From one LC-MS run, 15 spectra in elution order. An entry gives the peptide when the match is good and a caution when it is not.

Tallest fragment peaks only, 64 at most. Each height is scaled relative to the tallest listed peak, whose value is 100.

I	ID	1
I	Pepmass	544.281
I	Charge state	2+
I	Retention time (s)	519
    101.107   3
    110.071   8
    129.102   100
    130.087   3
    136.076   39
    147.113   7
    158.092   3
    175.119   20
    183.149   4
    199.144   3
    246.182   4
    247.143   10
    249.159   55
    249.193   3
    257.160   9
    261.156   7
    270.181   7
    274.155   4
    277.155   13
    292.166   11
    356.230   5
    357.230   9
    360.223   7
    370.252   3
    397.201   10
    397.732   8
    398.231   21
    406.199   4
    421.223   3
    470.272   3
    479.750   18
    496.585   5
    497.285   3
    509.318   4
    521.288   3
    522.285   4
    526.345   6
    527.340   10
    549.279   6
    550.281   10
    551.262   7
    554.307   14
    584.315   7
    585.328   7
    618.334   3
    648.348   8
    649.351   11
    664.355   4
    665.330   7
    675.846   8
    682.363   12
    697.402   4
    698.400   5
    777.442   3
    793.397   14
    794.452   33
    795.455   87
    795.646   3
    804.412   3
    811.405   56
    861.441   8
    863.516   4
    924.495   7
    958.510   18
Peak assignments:
147.113  y1
261.156  y3
360.223  y4
497.285  y5
554.307  y6
682.363  y7
811.405  y8
924.495  y9
277.155  b2
406.199  b3
129.102  y1-H2O
130.087  y1-NH3
665.330  y7-NH3
793.397  y8-H2O
397.201  y8-H2O^2
249.159  a2
101.107  K immonium
110.071  H immonium
136.076  Y immonium
What it could be:
1. YIEQGHVGGK (0.99)
Apparently also in the isolation window: KYPINSHVK [z=2] - y2 246.182, b2 292.166, y4 470.272, y5 584.315, y6 697.402, y7 794.452

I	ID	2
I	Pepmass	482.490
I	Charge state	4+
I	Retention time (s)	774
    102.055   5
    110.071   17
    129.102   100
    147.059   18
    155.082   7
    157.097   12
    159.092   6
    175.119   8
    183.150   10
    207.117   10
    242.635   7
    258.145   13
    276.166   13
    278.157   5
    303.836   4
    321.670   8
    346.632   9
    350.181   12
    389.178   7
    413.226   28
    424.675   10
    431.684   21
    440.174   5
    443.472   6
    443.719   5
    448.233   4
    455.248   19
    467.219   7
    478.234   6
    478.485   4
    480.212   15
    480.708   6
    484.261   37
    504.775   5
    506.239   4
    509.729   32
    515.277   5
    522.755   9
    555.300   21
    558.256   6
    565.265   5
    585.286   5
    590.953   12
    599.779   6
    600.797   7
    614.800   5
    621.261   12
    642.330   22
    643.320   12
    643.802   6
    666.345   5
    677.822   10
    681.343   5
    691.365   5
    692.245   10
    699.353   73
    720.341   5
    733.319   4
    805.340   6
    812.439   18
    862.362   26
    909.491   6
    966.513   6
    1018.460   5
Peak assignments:
515.277  y5
258.145  y5^2
448.233  y8^2
504.775  y9^2
733.319  b6
129.102  y1-H2O
478.234  parent-NH3^4
102.055  E immonium
110.071  H immonium
159.092  W immonium
478.485  parent-NH3^4 isotope
What it could be:
1. KAM[Oxidation]QEEWLKDHPEAAK (0.90)

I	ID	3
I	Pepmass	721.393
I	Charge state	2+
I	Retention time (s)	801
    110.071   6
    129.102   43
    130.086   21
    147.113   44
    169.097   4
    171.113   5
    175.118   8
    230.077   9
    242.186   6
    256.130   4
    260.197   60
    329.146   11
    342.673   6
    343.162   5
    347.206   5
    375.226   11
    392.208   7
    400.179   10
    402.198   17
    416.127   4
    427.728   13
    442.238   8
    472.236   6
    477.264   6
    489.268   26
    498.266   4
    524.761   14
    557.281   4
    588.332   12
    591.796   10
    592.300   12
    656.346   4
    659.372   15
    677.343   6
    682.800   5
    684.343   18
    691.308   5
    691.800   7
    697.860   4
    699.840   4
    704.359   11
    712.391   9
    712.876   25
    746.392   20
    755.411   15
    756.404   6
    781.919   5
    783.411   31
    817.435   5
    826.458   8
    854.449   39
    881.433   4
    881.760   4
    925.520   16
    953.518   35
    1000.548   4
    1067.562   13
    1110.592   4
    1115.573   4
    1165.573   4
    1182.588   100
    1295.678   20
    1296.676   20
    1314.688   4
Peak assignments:
147.113  y1
260.197  y2
375.226  y3
489.268  y4
588.332  y5
659.372  y6
1000.548  y9
1115.573  y10
171.113  b2
442.238  b4
684.343  b6
342.673  b6^2
783.411  b7
392.208  b7^2
854.449  b8
427.728  b8^2
953.518  b9
477.264  b9^2
1067.562  b10
1182.588  b11
591.796  b11^2
1295.678  b12
129.102  y1-H2O
130.086  y1-NH3
242.186  y2-H2O
472.236  y4-NH3
1165.573  b11-NH3
656.346  a6
826.458  a8
925.520  a9
712.391  parent-H2O^2
712.876  parent-NH3^2
230.077  DN internal
329.146  VND internal
343.162  NDL internal
592.300  b11^2 isotope
1296.676  b12 isotope
What it could be:
1. VARDNQVAVNDLK (0.99)

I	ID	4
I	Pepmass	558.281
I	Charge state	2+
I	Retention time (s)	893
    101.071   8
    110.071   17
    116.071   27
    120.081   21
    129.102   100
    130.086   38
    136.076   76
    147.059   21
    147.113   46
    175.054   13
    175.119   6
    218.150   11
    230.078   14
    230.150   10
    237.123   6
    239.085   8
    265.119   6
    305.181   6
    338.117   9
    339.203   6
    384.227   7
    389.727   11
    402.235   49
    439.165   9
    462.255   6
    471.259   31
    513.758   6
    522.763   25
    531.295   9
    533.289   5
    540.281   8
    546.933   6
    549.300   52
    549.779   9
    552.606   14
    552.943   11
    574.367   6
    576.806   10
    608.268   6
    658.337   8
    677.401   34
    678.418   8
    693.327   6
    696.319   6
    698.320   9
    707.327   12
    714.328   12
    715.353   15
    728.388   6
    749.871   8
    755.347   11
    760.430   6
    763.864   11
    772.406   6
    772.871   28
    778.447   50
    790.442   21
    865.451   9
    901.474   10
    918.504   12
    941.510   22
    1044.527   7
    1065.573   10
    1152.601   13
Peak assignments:
147.113  y1
218.150  y2
305.181  y3
402.235  y4
549.300  y5
677.401  y6
339.203  y6^2
778.447  y7
389.727  y7^2
941.510  y8
471.259  y8^2
1044.527  y9
522.763  y9^2
175.054  b2
338.117  b3
439.165  b4
714.328  b6
129.102  y1-H2O
130.086  y1-NH3
384.227  y4-H2O
531.295  y5-H2O
760.430  y7-H2O
462.255  y8-H2O^2
513.758  y9-H2O^2
696.319  b6-H2O
147.059  a2
230.150  TK internal
237.123  YT-CO internal
265.119  YT internal
540.281  YTKF internal
120.081  F immonium
136.076  Y immonium
What it could be:
1. ACYTKFPSAK (0.99)

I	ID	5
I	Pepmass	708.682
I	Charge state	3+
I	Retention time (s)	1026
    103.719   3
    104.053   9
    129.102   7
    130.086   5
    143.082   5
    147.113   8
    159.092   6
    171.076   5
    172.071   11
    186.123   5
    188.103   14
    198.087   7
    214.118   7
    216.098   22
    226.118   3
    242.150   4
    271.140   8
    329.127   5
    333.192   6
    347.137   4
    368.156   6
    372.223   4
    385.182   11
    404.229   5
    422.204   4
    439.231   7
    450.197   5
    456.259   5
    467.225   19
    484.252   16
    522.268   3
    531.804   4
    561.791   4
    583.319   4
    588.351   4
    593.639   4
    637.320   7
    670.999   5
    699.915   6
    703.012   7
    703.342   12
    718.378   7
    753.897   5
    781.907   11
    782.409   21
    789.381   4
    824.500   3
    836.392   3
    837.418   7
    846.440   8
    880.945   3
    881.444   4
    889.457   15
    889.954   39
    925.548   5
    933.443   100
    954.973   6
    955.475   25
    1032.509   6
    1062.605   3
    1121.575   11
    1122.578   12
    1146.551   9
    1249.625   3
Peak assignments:
147.113  y1
333.192  y2
404.229  y3
1121.575  y9
1249.625  y10
781.907  y14^2
889.457  y16^2
954.973  y17^2
216.098  b2
347.137  b3
129.102  y1-H2O
130.086  y1-NH3
837.418  y15-NH3^2
880.945  y16-NH3^2
198.087  b2-H2O
329.127  b3-H2O
188.103  a2
703.012  parent-NH3^3
104.053  M immonium
159.092  W immonium
703.342  parent-NH3^3 isotope
881.444  y16-NH3^2 isotope
1122.578  y9 isotope
What it could be:
1. NTMSQGAGKQPSDRYVAWK (0.90)
Apparently also in the isolation window: LQLHTIKPNPGAK [z=2] - b2 242.150, y4 372.223, y6 583.319, y8 824.500, y9 925.548, y10 1062.605

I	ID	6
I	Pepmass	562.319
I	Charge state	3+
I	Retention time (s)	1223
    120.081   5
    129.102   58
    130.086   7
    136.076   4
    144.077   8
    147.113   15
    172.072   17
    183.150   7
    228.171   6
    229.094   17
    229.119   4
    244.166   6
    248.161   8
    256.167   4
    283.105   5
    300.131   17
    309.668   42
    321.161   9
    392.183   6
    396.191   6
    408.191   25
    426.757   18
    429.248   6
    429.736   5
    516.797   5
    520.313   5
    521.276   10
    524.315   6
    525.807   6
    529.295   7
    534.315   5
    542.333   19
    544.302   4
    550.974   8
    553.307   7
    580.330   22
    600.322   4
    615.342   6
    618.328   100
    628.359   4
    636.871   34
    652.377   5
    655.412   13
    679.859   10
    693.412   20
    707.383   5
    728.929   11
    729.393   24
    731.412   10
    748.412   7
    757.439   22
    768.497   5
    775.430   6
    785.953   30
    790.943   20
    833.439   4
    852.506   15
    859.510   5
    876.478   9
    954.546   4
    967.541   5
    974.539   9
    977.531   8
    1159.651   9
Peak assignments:
147.113  y1
852.506  y7
426.757  y7^2
967.541  y8
615.342  y10^2
679.859  y11^2
729.393  y12^2
529.295  y13^3
228.171  b2
833.439  b7
129.102  y1-H2O
130.086  y1-NH3
136.076  Y immonium
What it could be:
1. VKVEYVDPLRQPNK (0.90)

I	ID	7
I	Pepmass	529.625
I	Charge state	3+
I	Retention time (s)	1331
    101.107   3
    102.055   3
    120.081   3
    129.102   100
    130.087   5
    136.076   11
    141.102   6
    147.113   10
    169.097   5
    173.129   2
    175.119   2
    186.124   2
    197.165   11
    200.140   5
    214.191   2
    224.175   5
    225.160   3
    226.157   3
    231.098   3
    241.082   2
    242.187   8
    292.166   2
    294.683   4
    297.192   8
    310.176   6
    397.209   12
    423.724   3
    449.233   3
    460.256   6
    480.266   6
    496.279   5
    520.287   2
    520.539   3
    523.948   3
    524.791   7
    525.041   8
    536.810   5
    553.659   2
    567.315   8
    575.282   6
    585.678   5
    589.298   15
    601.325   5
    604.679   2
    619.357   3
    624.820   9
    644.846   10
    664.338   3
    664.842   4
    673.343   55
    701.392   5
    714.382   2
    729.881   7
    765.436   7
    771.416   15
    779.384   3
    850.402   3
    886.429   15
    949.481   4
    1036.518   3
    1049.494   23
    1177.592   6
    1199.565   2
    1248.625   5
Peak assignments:
147.113  y1
310.176  y2
397.209  y3
496.279  y4
567.315  y5
714.382  y6
886.429  y8
1049.494  y9
1177.592  y10
589.298  y10^2
1248.625  y11
624.820  y11^2
673.343  y12^2
449.233  y12^3
729.881  y13^2
242.187  b2
129.102  y1-H2O
130.087  y1-NH3
292.166  y2-H2O
664.338  y12-H2O^2
224.175  b2-H2O
225.160  b2-NH3
101.107  a1
214.191  a2
523.948  parent-NH3^3
141.102  PA-CO internal
169.097  PA internal
200.140  AK internal
297.192  PAK internal
460.256  PAKY internal
575.282  PAKYD internal
120.081  F immonium
136.076  Y immonium
664.842  y12-H2O^2 isotope
What it could be:
1. KLPAKYDGFAVSYK (0.99)

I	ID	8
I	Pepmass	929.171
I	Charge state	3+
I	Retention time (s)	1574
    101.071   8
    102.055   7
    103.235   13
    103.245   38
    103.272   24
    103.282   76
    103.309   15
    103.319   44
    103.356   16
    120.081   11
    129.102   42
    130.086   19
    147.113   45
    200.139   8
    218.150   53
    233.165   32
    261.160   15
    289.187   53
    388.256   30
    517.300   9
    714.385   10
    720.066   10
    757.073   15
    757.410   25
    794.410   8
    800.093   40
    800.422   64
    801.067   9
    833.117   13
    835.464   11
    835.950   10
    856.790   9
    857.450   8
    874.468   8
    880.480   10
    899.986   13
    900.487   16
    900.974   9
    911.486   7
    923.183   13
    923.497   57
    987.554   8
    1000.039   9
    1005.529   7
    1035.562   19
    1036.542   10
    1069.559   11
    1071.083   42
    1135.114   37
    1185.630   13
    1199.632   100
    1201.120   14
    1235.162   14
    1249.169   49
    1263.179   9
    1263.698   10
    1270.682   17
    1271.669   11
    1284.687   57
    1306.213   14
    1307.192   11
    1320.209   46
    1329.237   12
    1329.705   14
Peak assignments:
147.113  y1
218.150  y2
289.187  y3
388.256  y4
517.300  y5
874.468  y9
987.554  y10
900.974  y17^2
1263.179  y24^2
261.160  b2
835.464  b15^2
899.986  b16^2
1000.039  b18^2
1035.562  b19^2
1071.083  b20^2
1135.114  b21^2
1199.632  b22^2
1249.169  b23^2
1284.687  b24^2
1320.209  b25^2
129.102  y1-H2O
130.086  y1-NH3
200.139  y2-H2O
857.450  y9-NH3
1005.529  y19-H2O^2
233.165  a2
923.183  parent-H2O^3
923.497  parent-NH3^3
101.071  Q immonium
102.055  E immonium
120.081  F immonium
900.487  b16^2 isotope
What it could be:
1. FIANLQAARAKREAEELSAAQEVAAK (0.99)

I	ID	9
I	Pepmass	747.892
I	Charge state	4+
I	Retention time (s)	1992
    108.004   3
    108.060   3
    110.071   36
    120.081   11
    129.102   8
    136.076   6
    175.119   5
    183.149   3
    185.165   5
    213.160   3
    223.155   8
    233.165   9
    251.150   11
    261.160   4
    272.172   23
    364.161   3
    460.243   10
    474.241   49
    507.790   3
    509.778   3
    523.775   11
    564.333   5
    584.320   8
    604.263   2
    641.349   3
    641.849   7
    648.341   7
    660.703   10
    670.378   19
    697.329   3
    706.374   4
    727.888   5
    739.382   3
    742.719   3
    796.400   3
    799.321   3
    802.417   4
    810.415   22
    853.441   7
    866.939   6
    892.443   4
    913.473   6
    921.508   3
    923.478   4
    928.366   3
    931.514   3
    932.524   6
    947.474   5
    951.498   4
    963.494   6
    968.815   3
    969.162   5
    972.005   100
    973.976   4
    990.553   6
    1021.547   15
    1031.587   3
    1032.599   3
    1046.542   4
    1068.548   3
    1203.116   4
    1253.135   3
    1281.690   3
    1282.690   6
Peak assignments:
175.119  y1
670.378  y10^2
727.888  y11^2
866.939  y13^2
923.478  y14^2
972.005  y15^2
648.341  y15^3
1021.547  y16^2
1203.116  y19^2
802.417  y19^3
913.473  y22^3
251.150  b2
584.320  b5
810.415  b7
947.474  b8
474.241  b8^2
1046.542  b9
523.775  b9^2
963.494  y15-NH3^2
223.155  a2
364.161  PEH internal
604.263  PLYDD internal
110.071  H immonium
120.081  F immonium
136.076  Y immonium
What it could be:
1. HLGYLPEHVPLYDDQRVTEYLKFR (0.90)

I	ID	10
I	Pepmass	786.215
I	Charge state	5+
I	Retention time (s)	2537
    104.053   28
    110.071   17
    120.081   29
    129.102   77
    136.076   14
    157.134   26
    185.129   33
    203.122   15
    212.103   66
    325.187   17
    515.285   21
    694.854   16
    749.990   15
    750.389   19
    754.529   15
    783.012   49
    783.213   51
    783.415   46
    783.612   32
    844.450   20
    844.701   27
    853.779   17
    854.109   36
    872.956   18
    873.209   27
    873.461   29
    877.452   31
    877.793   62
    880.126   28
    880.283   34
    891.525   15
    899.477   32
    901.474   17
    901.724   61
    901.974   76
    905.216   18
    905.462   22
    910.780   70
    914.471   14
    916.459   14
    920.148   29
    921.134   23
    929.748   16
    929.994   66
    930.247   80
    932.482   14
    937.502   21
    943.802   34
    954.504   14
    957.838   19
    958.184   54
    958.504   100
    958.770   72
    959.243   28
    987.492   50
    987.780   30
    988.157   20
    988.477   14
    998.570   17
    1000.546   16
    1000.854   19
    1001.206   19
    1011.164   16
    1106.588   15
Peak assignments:
515.285  y5
853.779  y23^3
877.452  y24^3
920.148  y25^3
957.838  y26^3
1000.546  y27^3
212.103  b2
325.187  b3
129.102  y1-H2O
916.459  b16-NH3^2
110.071  H immonium
120.081  F immonium
136.076  Y immonium
854.109  y23^3 isotope
877.793  y24^3 isotope
What it could be:
1. PNINDNFLKLQAGYLFPEIGRRVNAFAESHPEAAK (0.60)

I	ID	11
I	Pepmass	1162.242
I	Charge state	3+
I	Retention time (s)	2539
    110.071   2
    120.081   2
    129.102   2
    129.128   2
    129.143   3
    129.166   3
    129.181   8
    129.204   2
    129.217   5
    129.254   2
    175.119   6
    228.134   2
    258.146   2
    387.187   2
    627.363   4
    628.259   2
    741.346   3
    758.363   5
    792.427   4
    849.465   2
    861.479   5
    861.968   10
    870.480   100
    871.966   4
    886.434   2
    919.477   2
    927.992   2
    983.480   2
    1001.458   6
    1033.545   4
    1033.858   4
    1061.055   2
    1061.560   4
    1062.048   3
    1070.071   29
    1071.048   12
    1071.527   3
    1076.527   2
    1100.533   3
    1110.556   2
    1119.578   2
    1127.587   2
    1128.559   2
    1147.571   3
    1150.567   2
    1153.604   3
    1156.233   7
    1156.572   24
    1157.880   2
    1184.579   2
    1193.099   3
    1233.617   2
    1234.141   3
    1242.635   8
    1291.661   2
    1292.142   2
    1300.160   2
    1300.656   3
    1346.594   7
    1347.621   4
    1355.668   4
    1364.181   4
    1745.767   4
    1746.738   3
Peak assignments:
175.119  y1
627.363  y10^2
870.480  y14^2
927.992  y15^2
1070.071  y18^2
1127.587  y19^2
1193.099  y20^2
1242.635  y21^2
1300.160  y22^2
1364.181  y23^2
1076.527  y28^3
1128.559  y30^3
258.146  b3
387.187  b4
758.363  b8
886.434  b9
1001.458  b10
1100.533  b11
1346.594  b13
1745.767  b17
861.479  y14-H2O^2
861.968  y14-NH3^2
919.477  y15-NH3^2
1061.055  y18-H2O^2
1061.560  y18-NH3^2
1184.579  y20-NH3^2
1233.617  y21-H2O^2
1234.141  y21-NH3^2
1355.668  y23-NH3^2
628.259  b7-NH3
741.346  b8-NH3
1156.233  parent-H2O^3
1156.572  parent-NH3^3
228.134  NI internal
110.071  H immonium
120.081  F immonium
1300.656  y22^2 isotope
What it could be:
1. TGVESGNIQDVMDGNLDPFIEAMLRGHKRER (0.90)

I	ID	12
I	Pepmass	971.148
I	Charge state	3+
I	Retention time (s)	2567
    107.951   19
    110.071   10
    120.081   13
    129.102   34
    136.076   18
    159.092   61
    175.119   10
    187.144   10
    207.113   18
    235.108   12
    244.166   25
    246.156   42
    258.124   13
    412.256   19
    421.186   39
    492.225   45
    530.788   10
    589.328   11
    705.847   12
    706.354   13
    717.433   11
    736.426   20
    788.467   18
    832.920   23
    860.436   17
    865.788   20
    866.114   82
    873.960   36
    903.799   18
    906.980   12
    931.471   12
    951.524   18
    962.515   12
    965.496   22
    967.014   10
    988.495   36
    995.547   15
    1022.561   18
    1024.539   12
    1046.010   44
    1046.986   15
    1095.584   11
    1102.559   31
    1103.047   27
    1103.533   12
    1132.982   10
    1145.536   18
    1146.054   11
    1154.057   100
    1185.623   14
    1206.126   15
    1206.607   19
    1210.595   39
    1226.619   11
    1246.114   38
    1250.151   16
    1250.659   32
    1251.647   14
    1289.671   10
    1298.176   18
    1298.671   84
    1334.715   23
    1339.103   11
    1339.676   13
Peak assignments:
175.119  y1
246.156  y2
530.788  y9^2
873.960  y16^2
931.471  y17^2
988.495  y18^2
1046.010  y19^2
1102.559  y20^2
1154.057  y21^2
1210.595  y22^2
1246.114  y23^2
235.108  b2
421.186  b3
492.225  b4
1145.536  y21-NH3^2
207.113  a2
258.124  WA internal
120.081  F immonium
159.092  W immonium
What it could be:
1. SFWAICIDNDGNMTGIIPFRNGKDAR (0.90)
Apparently also in the isolation window: SDIPSNEQIRTALDNAYAYAKTVQGGK [z=3] - y6 589.328, y8 788.467, y9 951.524, y10 1022.561, y11 1185.623

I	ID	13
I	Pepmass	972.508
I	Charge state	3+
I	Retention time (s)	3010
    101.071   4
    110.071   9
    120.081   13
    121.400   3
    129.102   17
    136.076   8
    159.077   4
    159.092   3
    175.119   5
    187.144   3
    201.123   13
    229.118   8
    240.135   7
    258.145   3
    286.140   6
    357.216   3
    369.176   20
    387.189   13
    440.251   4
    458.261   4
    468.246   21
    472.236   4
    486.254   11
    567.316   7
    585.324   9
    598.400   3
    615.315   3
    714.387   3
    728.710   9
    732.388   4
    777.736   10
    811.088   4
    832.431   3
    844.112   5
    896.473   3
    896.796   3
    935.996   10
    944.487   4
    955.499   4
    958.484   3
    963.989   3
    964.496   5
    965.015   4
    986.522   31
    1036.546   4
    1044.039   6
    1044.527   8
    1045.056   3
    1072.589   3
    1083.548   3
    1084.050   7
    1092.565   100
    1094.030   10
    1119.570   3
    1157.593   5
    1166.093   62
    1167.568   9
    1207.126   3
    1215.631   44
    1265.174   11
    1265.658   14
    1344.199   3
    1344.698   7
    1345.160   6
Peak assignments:
175.119  y1
935.996  y16^2
986.522  y17^2
1044.039  y18^2
1092.565  y19^2
1166.093  y20^2
1215.631  y21^2
1265.174  y22^2
1344.199  y24^2
896.473  y24^3
229.118  b2
286.140  b3
387.189  b4
486.254  b5
585.324  b6
732.388  b7
944.487  b9
964.496  b17^2
1083.548  y19-H2O^2
1084.050  y19-NH3^2
1157.593  y20-NH3^2
1207.126  y21-NH3^2
369.176  b4-H2O
468.246  b5-H2O
567.316  b6-H2O
714.387  b7-H2O
955.499  b17-H2O^2
201.123  a2
258.145  a3
458.261  a5
159.077  GT internal
357.216  GTVV internal
120.081  F immonium
136.076  Y immonium
1344.698  y24^2 isotope
What it could be:
1. DIGTVVFPDTPFKYFVTASEEVRAAR (0.90)

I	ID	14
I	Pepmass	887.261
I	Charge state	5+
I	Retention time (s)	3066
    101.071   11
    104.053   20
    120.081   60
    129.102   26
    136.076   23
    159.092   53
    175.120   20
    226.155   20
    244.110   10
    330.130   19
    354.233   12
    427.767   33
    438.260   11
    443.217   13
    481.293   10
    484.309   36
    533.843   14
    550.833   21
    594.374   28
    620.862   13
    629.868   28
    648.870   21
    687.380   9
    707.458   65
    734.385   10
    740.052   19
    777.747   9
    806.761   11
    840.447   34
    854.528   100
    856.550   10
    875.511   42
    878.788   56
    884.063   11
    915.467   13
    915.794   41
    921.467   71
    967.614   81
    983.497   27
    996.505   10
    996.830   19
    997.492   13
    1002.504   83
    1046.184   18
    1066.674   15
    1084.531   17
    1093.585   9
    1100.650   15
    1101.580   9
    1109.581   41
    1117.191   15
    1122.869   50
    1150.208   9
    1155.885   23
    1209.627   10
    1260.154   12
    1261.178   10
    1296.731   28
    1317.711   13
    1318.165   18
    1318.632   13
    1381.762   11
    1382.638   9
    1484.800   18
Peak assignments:
175.120  y1
875.511  y7
438.260  y7^2
1100.650  y9
550.833  y9^2
629.868  y11^2
687.380  y12^2
1109.581  y18^2
740.052  y18^3
777.747  y19^3
1209.627  y20^2
806.761  y20^3
1260.154  y21^2
840.447  y21^3
878.788  y22^3
921.467  y23^3
983.497  y24^3
1002.504  y25^3
1046.184  y26^3
1084.531  y27^3
1122.869  y28^3
1155.885  y29^3
481.293  b4
594.374  b5
707.458  b6
354.233  b6^2
854.528  b7
427.767  b7^2
967.614  b8
484.309  b8^2
1066.674  b9
533.843  b9^2
1296.731  b11
648.870  b11^2
1484.800  b13
620.862  y11-H2O^2
734.385  b13-NH3^2
226.155  PK internal
244.110  GW internal
330.130  VDD internal
443.217  LVDD internal
101.071  Q immonium
104.053  M immonium
120.081  F immonium
159.092  W immonium
What it could be:
1. RPNIILFLVDDMGWQDTSLPFWREEDGTPKPTFLNKR (0.99)

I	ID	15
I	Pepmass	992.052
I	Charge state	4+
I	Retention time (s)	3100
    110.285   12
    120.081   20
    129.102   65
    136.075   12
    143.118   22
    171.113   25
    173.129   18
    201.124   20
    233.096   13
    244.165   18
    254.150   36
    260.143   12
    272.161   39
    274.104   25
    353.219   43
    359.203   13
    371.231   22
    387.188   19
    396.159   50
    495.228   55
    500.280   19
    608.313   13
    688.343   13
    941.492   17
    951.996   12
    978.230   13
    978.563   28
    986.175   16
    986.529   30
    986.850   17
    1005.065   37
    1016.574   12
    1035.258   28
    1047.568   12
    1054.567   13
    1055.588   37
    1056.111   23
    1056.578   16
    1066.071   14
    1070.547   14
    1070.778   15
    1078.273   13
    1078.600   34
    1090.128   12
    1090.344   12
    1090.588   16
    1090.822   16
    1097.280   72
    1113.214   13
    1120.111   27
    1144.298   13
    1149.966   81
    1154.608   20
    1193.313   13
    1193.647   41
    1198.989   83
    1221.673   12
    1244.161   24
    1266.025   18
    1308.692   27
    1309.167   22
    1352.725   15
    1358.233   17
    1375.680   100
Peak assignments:
941.492  y8
1054.567  y9
1352.725  y12
978.230  y27^3
1035.258  y29^3
1078.273  y30^3
1097.280  y31^3
1149.966  y33^3
1198.989  y34^3
171.113  b2
272.161  b3
371.231  b4
129.102  y1-H2O
254.150  b3-H2O
353.219  b4-H2O
500.280  b5-H2O
143.118  a2
244.165  a3
120.081  F immonium
136.075  Y immonium
978.563  y27^3 isotope
1078.600  y30^3 isotope
What it could be:
1. AVTVFSAGEGNPYASIRIPALLSIGKGQLLAFAEGRYK (0.90)
Apparently also in the isolation window: TMYVIPFCMGPLDSPLAK [z=2] - b2 233.096, b3 396.159, b4 495.228, b5 608.313, y13 1375.680

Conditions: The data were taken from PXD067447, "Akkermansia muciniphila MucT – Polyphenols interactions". Taxonomy: Akkermansia muciniphila ATCC BAA-835. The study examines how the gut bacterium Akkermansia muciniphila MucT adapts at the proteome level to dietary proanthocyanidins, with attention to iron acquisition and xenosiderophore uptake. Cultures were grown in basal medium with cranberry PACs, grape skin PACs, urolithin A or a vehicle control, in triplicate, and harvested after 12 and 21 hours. The sample: strain: MucT (ATCC BAA-835); material: cells; medium: basal medium; treatment: vehicle control; time: 21 h. The protease here was trypsin. MS instrument: Orbitrap Exploris 480 | fragmentation: HCD.